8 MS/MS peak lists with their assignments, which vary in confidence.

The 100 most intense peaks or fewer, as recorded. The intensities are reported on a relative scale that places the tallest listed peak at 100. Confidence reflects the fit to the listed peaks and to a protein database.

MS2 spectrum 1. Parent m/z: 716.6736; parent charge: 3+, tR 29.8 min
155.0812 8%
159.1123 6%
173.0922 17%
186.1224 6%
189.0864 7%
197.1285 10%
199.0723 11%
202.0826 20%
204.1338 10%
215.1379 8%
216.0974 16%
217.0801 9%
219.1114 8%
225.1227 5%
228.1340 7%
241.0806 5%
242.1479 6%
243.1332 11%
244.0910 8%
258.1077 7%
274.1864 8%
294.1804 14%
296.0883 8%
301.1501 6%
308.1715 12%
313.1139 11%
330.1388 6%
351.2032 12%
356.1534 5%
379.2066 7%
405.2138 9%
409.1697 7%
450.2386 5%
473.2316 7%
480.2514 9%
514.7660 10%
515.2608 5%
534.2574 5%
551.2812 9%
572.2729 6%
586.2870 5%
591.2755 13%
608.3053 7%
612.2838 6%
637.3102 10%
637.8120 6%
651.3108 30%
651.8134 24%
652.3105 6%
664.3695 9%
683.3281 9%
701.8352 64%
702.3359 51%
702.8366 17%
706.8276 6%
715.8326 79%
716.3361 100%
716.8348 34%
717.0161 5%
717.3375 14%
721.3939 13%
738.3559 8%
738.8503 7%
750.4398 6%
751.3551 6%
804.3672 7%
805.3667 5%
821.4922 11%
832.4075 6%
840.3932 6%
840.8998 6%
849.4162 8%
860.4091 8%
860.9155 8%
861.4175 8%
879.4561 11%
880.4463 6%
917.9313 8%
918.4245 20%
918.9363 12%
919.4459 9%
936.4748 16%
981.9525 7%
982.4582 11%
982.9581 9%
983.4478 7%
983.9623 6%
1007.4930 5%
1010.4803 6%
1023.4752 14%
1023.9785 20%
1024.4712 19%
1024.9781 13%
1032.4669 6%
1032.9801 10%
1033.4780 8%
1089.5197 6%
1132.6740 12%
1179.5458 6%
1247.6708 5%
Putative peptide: ATSNVFAMFDQSQIQEFK(+57.02)
Match confidence: uncertain
Observed mass: 2146.999 Da
Ion assignments: 173.0922 (b2) | 936.4748 (y7) | 721.3939 (y5) | 591.2755 (y4-NH3) | 351.2032 (y2) | 204.1338 (y1) | 480.2514 (y3) | 155.0812 (b2-H2O) | 473.2316 (b5) | 804.3672 (b8-H2O) | 608.3053 (y4) | 186.1224 (y1-H2O) | 1179.5458 (y9) | 832.4075 (y6-NH3) | 356.1534 (b4-H2O) | 805.3667 (b8-H2O isotope)

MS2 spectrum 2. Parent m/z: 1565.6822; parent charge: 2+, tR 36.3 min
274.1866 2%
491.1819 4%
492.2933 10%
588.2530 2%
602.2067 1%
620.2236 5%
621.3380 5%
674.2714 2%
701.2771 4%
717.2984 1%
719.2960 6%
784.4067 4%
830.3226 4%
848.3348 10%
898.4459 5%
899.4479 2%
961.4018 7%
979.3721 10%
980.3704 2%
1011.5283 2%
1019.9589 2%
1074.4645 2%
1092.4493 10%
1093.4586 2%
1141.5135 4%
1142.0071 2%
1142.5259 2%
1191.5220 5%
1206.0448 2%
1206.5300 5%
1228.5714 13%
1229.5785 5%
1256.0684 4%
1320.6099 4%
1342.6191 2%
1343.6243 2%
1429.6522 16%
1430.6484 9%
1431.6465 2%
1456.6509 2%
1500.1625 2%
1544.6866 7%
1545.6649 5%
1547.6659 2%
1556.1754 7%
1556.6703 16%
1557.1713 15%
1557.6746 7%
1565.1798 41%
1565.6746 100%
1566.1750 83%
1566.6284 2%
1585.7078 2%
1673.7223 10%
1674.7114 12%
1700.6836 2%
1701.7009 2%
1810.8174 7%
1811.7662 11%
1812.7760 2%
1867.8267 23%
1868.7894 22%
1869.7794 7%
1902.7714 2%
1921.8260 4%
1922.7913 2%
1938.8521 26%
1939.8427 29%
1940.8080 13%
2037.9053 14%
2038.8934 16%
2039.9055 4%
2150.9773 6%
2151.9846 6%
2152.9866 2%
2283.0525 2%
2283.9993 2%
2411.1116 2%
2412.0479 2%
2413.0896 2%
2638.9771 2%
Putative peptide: MTEEEVEMLVAGHEDSNGC(+57.02)INYEAFVR isolated at M+1
Match confidence: secure
Molecular formula: C131H201N35O48S3
Monoisotopic mass: 3128.3525 Da
Observed mass: 3129.350 Da (M+1 peak)
Ion assignments: 1565.6746 (parent++ isotope) | 1566.1750 (parent++ 2nd isotope) | 1565.1798 (parent++) | 1939.8427 (y17 isotope) | 1938.8521 (y17) | 1867.8267 (y16) | 1429.6522 (y12) | 1556.6703 (parent-NH3++) | 2038.8934 (y18 isotope) | 1557.1713 (parent-NH3++ isotope) | 2037.9053 (y18) | 1228.5714 (y10) | 1940.8080 (b18-H2O) | 1674.7114 (y14 isotope) | 848.3348 (b7) | 1092.4493 (b9) | 1673.7223 (y14) | 979.3721 (b8) | 492.2933 (y4) | 1430.6484 (y12 isotope) | 1556.1754 (parent-H2O++) | 1810.8174 (y15) | 961.4018 (y17-NH3++) | 1544.6866 (y13) | 1557.6746 (parent-NH3++ 2nd isotope) | 2151.9846 (y19 isotope) | 2150.9773 (y19) | 719.2960 (b6) | 620.2236 (b5) | 621.3380 (y5) | 898.4459 (y7) | 1229.5785 (y10 isotope) | 1191.5220 (b10) | 1921.8260 (y17-NH3) | 491.1819 (b4) | 701.2771 (b6-H2O) | 1141.5135 (y20++) | 784.4067 (y6) | 2039.9055 (y18 2nd isotope) | 830.3226 (b7-H2O) | 1011.5283 (y8) | 1700.6836 (b15) | 2152.9866 (y19 2nd isotope) | 899.4479 (y7 isotope) | 1456.6509 (b13) | 1074.4645 (b9-H2O) | 2411.1116 (y21) | 1093.4586 (b9 isotope) | 980.3704 (b8 isotope) | 1342.6191 (y11) | 1206.0448 (y21++) | 1431.6465 (y12 2nd isotope) | 1701.7009 (b15 isotope) | 1343.6243 (y11 isotope) | 1142.0071 (y20++ isotope) | 274.1866 (y2) | 1585.7078 (b14) | 602.2067 (b5-H2O)

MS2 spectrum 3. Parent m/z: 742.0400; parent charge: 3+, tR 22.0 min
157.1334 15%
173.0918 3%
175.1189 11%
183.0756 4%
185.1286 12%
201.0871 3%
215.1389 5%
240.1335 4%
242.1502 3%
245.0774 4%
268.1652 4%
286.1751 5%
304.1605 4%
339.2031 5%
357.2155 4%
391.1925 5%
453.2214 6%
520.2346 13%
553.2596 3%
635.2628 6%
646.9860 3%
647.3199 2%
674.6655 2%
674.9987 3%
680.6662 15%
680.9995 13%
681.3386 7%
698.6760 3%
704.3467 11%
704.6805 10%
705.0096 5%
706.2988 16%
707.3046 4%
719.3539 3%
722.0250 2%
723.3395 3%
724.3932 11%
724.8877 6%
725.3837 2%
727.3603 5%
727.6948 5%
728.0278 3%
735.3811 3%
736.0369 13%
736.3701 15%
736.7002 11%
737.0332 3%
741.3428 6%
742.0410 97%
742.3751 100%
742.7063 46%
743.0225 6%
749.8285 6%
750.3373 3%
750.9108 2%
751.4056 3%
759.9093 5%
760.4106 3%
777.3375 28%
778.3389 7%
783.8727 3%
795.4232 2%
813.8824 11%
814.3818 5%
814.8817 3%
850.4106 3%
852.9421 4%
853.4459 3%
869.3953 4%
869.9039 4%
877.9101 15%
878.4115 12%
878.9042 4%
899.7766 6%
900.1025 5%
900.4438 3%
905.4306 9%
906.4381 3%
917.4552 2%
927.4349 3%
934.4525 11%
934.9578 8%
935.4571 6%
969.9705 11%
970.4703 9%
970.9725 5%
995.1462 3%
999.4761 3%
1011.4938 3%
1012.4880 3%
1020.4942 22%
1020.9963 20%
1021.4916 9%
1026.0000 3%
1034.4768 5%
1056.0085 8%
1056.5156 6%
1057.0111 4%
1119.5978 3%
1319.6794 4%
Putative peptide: LATALQKLEEAEKAADESER plus a sodium ion in place of a proton (+21.982 Da), site not determined
Match confidence: probable
Observed mass: 2223.098 Da
Ion assignments: 742.3751 (parent+++ isotope) | 742.0410 (parent+++) | 742.7063 (parent+++ 2nd isotope) | 777.3375 (y7) | 1020.4942 (y18++) | 1020.9963 (y18++ isotope) | 706.2988 (y6) | 736.3701 (parent-H2O+++ isotope) | 680.6662 (y18+++) | 157.1334 (a2) | 877.9101 (y15++) | 680.9995 (y18+++ isotope) | 736.0369 (parent-H2O+++) | 520.2346 (y4) | 878.4115 (y15++ isotope) | 185.1286 (b2) | 724.3932 (b13++) | 736.7002 (parent-H2O+++ 2nd isotope) | 934.4525 (y16++) | 969.9705 (y17++) | 175.1189 (y1) | 813.8824 (y14++) | 704.3467 (y19+++) | 704.6805 (y19+++ isotope) | 905.4306 (y8) | 1021.4916 (y18++ 2nd isotope) | 970.4703 (y17++ isotope) | 934.9578 (y16++ isotope) | 1056.0085 (y19++) | 681.3386 (y18+++ 2nd isotope) | 778.3389 (y7 isotope) | 935.4571 (y16++ 2nd isotope) | 635.2628 (y5) | 1056.5156 (y19++ isotope) | 453.2214 (y8++) | 749.8285 (y13++) | 814.3818 (y14++ isotope) | 391.1925 (y3) | 1034.4768 (y9) | 705.0096 (y19+++ 2nd isotope) | 759.9093 (b14++) | 286.1751 (b3) | 970.9725 (y17++ 2nd isotope) | 339.2031 (b4-H2O) | 1057.0111 (y19++ 2nd isotope) | 183.0756 (internal-AE-H2O) | 304.1605 (y2) | 869.3953 (y15-NH3++) | 1319.6794 (b12) | 852.9421 (b16++) | 869.9039 (y15-NH3++ isotope) | 357.2155 (b4) | 245.0774 (internal-DE) | 268.1652 (b3-H2O) | 707.3046 (y6 isotope) | 553.2596 (y10++) | 646.9860 (y17+++) | 760.4106 (b14++ isotope) | 906.4381 (y8 isotope) | 173.0918 (internal-AT) | 242.1502 (internal-LQ) | 737.0332 (parent-H2O+++ 3rd isotope) | 1119.5978 (b10) | 814.8817 (y14++ 2nd isotope) | 853.4459 (b16++ isotope) | 201.0871 (internal-AE) | 1011.4938 (y18-H2O++) | 751.4056 (b14-H2O++ isotope) | 750.9108 (b14-H2O++) | 795.4232 (b15++) | 647.3199 (y17+++ isotope) | 917.4552 (b17++)

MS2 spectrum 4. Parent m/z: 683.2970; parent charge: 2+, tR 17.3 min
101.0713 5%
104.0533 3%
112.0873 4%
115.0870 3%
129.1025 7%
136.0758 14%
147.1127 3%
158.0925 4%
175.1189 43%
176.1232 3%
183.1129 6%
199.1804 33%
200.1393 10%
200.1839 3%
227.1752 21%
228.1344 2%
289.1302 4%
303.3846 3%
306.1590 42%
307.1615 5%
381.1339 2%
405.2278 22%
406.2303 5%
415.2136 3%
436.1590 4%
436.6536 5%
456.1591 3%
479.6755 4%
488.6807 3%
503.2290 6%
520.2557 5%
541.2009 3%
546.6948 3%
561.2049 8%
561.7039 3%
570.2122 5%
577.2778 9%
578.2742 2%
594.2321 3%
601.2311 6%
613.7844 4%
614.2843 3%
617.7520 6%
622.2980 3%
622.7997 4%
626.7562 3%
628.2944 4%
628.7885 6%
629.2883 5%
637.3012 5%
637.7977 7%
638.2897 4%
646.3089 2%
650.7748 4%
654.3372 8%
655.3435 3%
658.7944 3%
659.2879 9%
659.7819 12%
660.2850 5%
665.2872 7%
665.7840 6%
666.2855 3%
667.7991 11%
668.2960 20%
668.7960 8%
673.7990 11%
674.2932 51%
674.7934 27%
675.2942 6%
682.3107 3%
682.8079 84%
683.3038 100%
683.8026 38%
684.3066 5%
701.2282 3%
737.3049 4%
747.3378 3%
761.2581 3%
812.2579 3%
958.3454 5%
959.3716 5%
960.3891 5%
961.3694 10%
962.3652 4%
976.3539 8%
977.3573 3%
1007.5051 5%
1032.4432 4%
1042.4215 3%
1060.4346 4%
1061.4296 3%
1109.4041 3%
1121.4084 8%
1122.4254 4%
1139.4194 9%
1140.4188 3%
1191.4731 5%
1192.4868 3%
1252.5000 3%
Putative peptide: ILYSQC(+57.02)GDVMR and an aluminium ion in place of three protons (+23.958 Da), position not fixed by the fragments
Match confidence: probable
Observed mass: 1364.579 Da
Ion assignments: 674.2932 (parent-H2O++) | 175.1189 (y1) | 306.1590 (y2) | 199.1804 (a2) | 674.7934 (parent-H2O++ isotope) | 405.2278 (y3) | 227.1752 (b2) | 136.0758 (Imm-Y) | 961.3694 (b8) | 1139.4194 (y9) | 976.3539 (y8) | 561.2049 (y9-H2O++) | 1121.4084 (y9-H2O) | 617.7520 (y10-H2O++) | 675.2942 (parent-H2O++ 2nd isotope) | 601.2311 (y5) | 101.0713 (Imm-Q) | 958.3454 (y8-H2O) | 436.6536 (y7-NH3++) | 406.2303 (y3 isotope) | 307.1615 (y2 isotope) | 1191.4731 (b10) | 570.2122 (y9++) | 1060.4346 (b9) | 1032.4432 (a9) | 479.6755 (y8-H2O++) | 436.1590 (y7-H2O++) | 112.0873 (Imm-R-NH3) | 158.0925 (y1-NH3) | 962.3652 (b8 isotope) | 289.1302 (y2-NH3) | 104.0533 (Imm-M) | 200.1839 (a2 isotope) | 626.7562 (y10++) | 761.2581 (y6) | 1252.5000 (y10) | 561.7039 (y9-H2O++ isotope) | 977.3573 (y8 isotope) | 1140.4188 (y9 isotope) | 488.6807 (y8++) | 176.1232 (y1 isotope) | 1192.4868 (b10 isotope) | 1061.4296 (b9 isotope) | 1042.4215 (b9-H2O) | 381.1339 (y6++)

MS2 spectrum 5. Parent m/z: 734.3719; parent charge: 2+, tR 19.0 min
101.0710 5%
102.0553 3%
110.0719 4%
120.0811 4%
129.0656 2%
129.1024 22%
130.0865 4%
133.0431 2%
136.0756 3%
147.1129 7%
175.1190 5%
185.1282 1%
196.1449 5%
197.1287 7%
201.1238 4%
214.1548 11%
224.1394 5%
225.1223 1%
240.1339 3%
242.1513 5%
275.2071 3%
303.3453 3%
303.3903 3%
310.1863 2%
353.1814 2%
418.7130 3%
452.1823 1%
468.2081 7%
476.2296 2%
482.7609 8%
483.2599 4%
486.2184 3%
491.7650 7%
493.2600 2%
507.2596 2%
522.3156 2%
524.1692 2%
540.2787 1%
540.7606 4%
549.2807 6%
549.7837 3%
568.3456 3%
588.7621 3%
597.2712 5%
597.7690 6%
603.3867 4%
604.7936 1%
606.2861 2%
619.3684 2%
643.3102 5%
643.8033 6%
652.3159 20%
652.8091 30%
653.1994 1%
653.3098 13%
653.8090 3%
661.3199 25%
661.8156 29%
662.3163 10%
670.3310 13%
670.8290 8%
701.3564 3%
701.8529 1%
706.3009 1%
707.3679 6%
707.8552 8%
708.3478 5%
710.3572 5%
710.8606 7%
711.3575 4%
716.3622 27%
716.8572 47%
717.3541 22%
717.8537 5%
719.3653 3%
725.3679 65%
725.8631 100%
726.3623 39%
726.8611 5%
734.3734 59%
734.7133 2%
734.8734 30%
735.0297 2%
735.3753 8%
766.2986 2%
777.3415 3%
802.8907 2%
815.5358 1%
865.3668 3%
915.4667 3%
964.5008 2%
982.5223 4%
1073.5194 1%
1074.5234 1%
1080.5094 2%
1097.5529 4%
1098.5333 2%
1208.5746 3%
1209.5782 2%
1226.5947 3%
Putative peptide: QLEDELVSLQKK with a calcium ion in place of two protons (+37.947 Da); the site is not settled
Match confidence: probable
Observed mass: 1466.729 Da
Ion assignments: 725.8631 (parent-NH3++) | 725.3679 (parent-H2O++) | 734.3734 (parent++) | 726.3623 (parent-NH3++ isotope) | 652.8091 (b11-NH3++) | 734.8734 (parent++ isotope) | 661.8156 (b11++ isotope) | 661.3199 (b11++) | 129.1024 (y1-H2O) | 652.3159 (b11-H2O++) | 653.3098 (b11-NH3++ isotope) | 670.3310 (y11++) | 214.1548 (a2) | 662.3163 (b11++ 2nd isotope) | 735.3753 (parent++ 2nd isotope) | 670.8290 (y11++ isotope) | 482.7609 (y8-H2O++) | 468.2081 (b4-H2O) | 491.7650 (y8++) | 147.1129 (y1) | 549.2807 (y9++) | 726.8611 (parent-NH3++ 2nd isotope) | 101.0710 (a1) | 224.1394 (b2-H2O) | 242.1513 (b2) | 201.1238 (internal-SL) | 540.7606 (y9-NH3++) | 603.3867 (y5) | 483.2599 (y8-H2O++ isotope) | 130.0865 (y1-NH3) | 982.5223 (y8) | 1097.5529 (y9) | 102.0553 (Imm-E) | 549.7837 (y9++ isotope) | 653.8090 (b11-NH3++ 2nd isotope) | 1208.5746 (y10-H2O) | 1226.5947 (y10) | 275.2071 (y2) | 486.2184 (b4) | 865.3668 (b7) | 1209.5782 (y10-H2O isotope) | 964.5008 (y8-H2O) | 353.1814 (b3-H2O) | 1080.5094 (y9-NH3) | 766.2986 (b6) | 815.5358 (y7) | 653.1994 (b5) | 540.2787 (y9-H2O++) | 225.1223 (b2-NH3) | 604.7936 (y10-H2O++)

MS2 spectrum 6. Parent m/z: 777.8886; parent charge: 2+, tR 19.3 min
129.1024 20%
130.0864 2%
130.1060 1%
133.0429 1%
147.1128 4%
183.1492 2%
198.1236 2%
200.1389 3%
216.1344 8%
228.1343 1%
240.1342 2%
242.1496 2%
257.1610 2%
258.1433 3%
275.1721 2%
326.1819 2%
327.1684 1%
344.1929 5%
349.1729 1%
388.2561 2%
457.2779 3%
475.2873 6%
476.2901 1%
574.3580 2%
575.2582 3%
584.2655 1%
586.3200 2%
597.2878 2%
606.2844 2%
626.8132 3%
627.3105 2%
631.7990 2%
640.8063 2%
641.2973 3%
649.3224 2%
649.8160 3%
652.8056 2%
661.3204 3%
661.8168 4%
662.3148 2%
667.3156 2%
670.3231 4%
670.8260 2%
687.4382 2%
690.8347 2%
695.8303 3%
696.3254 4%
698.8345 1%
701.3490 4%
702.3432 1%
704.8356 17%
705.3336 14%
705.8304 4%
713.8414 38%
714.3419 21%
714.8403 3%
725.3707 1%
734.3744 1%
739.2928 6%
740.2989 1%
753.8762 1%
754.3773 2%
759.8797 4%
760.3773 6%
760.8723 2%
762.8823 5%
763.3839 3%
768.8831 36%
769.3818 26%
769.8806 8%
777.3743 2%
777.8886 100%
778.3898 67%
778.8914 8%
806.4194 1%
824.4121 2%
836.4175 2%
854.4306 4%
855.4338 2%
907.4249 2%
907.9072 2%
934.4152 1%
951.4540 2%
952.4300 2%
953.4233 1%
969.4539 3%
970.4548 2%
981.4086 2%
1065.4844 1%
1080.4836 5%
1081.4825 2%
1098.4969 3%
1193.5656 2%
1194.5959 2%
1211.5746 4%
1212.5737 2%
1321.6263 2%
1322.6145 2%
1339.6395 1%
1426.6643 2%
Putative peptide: SKQLEDELVSLQK + a calcium ion in place of two protons (+37.947 Da) (site open)
Match confidence: probable
Observed mass: 1553.763 Da
Ion assignments: 777.8886 (parent++) | 778.3898 (parent++ isotope) | 768.8831 (parent-H2O++) | 769.3818 (parent-H2O++ isotope) | 129.1024 (y1-H2O) | 704.8356 (b12++) | 705.3336 (b12++ isotope) | 216.1344 (b2) | 778.8914 (parent++ 2nd isotope) | 769.8806 (parent-H2O++ 2nd isotope) | 475.2873 (y4) | 344.1929 (b3) | 1080.4836 (b9) | 854.4306 (y7) | 661.8168 (y11-NH3++) | 1211.5746 (y10) | 147.1128 (y1) | 670.3231 (y11++) | 701.3490 (b6) | 696.3254 (b12-NH3++) | 705.8304 (b12++ 2nd isotope) | 661.3204 (y11-H2O++) | 969.4539 (y8) | 457.2779 (b4) | 258.1433 (y2-NH3) | 695.8303 (b12-H2O++) | 575.2582 (b10-H2O++) | 1098.4969 (y9) | 275.1721 (y2) | 640.8063 (b11++) | 130.0864 (y1-NH3) | 981.4086 (b8) | 198.1236 (b2-H2O) | 952.4300 (y8-NH3) | 687.4382 (y6) | 257.1610 (y2-H2O) | 951.4540 (y8-H2O) | 326.1819 (b3-H2O) | 1193.5656 (y10-H2O) | 586.3200 (b5) | 574.3580 (y5) | 836.4175 (y7-H2O) | 670.8260 (y11++ isotope) | 1081.4825 (b9 isotope) | 597.2878 (y10-H2O++) | 1321.6263 (y11-H2O) | 970.4548 (y8 isotope) | 662.3148 (y11-NH3++ isotope) | 388.2561 (y3) | 1212.5737 (y10 isotope) | 242.1496 (internal-QL) | 631.7990 (b11-H2O++) | 855.4338 (y7 isotope) | 953.4233 (a8) | 1339.6395 (y11) | 476.2901 (y4 isotope) | 327.1684 (b3-NH3) | 725.3707 (y12-H2O++) | 130.1060 (y1-H2O isotope) | 584.2655 (b10++) | 734.3744 (y12++)

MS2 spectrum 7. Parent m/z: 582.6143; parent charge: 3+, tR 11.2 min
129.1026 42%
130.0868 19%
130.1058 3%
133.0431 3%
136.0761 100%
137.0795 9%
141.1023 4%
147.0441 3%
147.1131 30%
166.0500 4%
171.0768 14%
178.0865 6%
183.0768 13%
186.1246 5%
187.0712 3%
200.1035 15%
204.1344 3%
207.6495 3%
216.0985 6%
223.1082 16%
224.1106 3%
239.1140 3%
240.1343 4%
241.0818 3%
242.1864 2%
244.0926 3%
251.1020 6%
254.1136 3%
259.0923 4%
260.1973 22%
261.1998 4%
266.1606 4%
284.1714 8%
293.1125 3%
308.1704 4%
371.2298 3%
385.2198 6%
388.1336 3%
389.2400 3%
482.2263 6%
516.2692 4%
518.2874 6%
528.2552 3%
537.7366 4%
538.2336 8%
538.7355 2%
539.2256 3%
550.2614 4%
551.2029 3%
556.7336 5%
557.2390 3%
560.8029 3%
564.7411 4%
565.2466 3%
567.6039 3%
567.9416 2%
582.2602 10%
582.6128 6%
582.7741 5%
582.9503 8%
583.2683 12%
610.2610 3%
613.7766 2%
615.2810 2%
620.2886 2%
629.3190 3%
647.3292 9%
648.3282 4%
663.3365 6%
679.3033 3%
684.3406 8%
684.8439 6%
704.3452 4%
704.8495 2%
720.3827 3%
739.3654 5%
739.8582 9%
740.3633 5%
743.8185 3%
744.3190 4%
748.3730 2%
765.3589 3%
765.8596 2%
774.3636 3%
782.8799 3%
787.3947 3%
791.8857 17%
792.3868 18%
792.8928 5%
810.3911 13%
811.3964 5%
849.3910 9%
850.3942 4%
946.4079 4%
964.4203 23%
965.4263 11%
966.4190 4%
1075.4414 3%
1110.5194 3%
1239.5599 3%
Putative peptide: YSQKEDK(+57.02)YEEEIK
Match confidence: favoured
Runners-up: YSQKED(+57.02)KYEEEIK (outside chance); YSQK(+57.02)EDKYEEEIK (outside chance)
Observed mass: 1744.821 Da
Ion assignments (top candidate): 136.0761 (Imm-Y) | 129.1026 (y1-H2O) | 147.1131 (y1) | 260.1973 (y2) | 130.0868 (y1-NH3) | 792.3868 (y12++ isotope) | 791.8857 (y12++) | 223.1082 (a2) | 810.3911 (y6) | 739.8582 (y11-NH3++) | 647.3292 (y5) | 137.0795 (Imm-Y isotope) | 684.3406 (y10++) | 582.9503 (parent+++ isotope) | 251.1020 (b2) | 684.8439 (y10++ isotope) | 582.6128 (parent+++) | 518.2874 (y4) | 216.0985 (internal-SQ) | 811.3964 (y6 isotope) | 792.8928 (y12++ 2nd isotope) | 740.3633 (y11-NH3++ isotope) | 739.3654 (y11-H2O++) | 648.3282 (y5 isotope) | 259.0923 (internal-EE) | 744.3190 (b11++ isotope) | 261.1998 (y2 isotope) | 550.2614 (b8++) | 241.0818 (internal-EE-H2O) | 528.2552 (y12+++) | 130.1058 (y1-H2O isotope) | 782.8799 (y12-H2O++) | 293.1125 (internal-YE) | 1239.5599 (y9) | 371.2298 (y3-H2O) | 679.3033 (b10++) | 224.1106 (a2 isotope) | 389.2400 (y3) | 629.3190 (y5-H2O) | 388.1336 (internal-EEE) | 551.2029 (internal-YEEE) | 1110.5194 (y8) | 743.8185 (b11++) | 620.2886 (y9++) | 748.3730 (y11++) | 242.1864 (y2-H2O)

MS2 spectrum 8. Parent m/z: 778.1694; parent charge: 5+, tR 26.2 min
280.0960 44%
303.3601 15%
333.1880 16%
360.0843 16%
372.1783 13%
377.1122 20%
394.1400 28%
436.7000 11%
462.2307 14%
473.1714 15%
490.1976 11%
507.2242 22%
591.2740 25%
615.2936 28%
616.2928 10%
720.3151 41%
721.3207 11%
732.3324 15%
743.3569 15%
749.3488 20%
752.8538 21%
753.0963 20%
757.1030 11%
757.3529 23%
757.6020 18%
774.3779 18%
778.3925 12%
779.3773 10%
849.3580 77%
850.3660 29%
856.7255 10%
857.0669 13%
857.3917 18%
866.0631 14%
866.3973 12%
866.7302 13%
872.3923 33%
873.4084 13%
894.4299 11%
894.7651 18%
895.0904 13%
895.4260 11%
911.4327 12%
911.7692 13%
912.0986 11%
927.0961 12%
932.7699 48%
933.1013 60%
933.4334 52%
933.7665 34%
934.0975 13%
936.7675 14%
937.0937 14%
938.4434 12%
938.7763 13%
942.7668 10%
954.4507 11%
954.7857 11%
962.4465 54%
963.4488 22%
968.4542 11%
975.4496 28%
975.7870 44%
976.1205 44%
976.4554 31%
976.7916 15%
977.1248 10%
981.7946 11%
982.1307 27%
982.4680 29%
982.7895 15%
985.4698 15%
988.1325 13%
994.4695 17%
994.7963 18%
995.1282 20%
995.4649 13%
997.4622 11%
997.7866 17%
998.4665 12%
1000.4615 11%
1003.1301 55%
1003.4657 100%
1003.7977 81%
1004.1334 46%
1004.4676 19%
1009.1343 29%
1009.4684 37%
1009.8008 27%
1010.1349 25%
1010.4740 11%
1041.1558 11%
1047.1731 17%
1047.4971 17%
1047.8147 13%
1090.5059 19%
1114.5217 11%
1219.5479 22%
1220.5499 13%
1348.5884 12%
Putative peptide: SIDDLEEKVAHAKEENLSMHQM(+31.99)LDQTLLELNNM(+15.99)
Match confidence: outside chance
Runners-up: SIDDLEEKVAHAKEENLSM(+31.99)HQMLDQTLLELNNM(+15.99) (outside chance)
Observed mass: 3885.811 Da
Ion assignments (top candidate): 933.1013 (b24+++ isotope) | 933.4334 (b24+++ 2nd isotope) | 932.7699 (b24+++) | 976.1205 (b25+++ 2nd isotope) | 280.0960 (y2) | 975.7870 (b25+++ isotope) | 1009.4684 (b26+++ isotope) | 933.7665 (b24+++ 3rd isotope) | 976.4554 (b25+++ 3rd isotope) | 1009.1343 (b26+++) | 975.4496 (b25+++) | 394.1400 (y3) | 1009.8008 (b26+++ 2nd isotope) | 1010.1349 (b26+++ 3rd isotope) | 507.2242 (y4) | 377.1122 (y3-NH3) | 749.3488 (y6) | 894.7651 (b23+++ isotope) | 732.3324 (y6-NH3) | 372.1783 (internal-LEE) | 857.0669 (b22+++ isotope) | 894.4299 (b23+++) | 490.1976 (y4-NH3) | 856.7255 (b22+++)

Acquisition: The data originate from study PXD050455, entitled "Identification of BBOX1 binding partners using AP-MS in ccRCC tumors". The sample originates from Homo sapiens. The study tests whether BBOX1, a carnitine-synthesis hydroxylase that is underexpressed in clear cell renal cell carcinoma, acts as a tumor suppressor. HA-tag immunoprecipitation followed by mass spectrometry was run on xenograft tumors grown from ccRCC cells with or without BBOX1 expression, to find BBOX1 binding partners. Sample details: material: cell-derived xenograft tumor; extract: HA-agarose immunoprecipitate, tryptic digest. The peptides result from digestion with trypsin. Mass spectrometer: Q Exactive HF. Fragmentation method: HCD.